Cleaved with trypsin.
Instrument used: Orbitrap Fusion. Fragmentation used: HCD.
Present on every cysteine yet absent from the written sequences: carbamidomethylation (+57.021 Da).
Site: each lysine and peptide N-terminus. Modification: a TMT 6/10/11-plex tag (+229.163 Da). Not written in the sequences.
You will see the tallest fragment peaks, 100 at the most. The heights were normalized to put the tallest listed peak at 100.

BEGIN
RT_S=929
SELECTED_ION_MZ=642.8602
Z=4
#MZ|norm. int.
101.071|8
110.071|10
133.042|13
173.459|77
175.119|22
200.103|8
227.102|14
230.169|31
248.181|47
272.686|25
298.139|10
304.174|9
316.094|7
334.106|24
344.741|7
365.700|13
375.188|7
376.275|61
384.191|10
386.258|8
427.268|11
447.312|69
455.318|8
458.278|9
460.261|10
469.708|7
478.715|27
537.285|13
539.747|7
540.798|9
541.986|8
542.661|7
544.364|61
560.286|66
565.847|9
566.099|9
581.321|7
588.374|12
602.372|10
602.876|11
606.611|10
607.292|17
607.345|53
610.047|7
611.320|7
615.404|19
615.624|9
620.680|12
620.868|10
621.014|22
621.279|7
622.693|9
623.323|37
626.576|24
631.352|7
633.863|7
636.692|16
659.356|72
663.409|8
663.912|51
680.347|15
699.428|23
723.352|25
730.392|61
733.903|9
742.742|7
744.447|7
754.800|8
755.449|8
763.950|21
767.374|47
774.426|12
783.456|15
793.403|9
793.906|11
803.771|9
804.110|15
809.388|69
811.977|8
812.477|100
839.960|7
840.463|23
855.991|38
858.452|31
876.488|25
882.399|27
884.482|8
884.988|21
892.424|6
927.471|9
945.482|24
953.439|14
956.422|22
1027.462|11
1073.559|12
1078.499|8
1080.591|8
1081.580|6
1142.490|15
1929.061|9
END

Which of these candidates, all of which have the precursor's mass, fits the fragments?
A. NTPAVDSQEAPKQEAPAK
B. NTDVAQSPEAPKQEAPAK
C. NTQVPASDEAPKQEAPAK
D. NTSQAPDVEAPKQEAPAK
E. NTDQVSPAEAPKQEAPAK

B, namely NTDVAQSPEAPKQEAPAK. Tally of matched b and y ions: 9 for A, 17 for B, 10 for C, 10 for D and 10 for E.

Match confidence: 99%
Fragment annotation: 812.477: y11++, 659.356: b4+, 447.312: y2+, 560.286: b3+, 544.364: y3+, 730.392: b5+, 376.275: y1+, 663.912: y8++, 855.991: y12++, 230.169: cleaved tag, 858.452: b6+, 272.686: y3++, 945.482: b7+, 699.428: y9++, 763.950: y10++, 615.404: y4+, 783.456: int PKQEA, 298.139: int PEA, 927.471: b7-H2O+, 101.071: immonium Q, 541.986: y11+++, 839.960: b12-H2O++, 744.447: y5+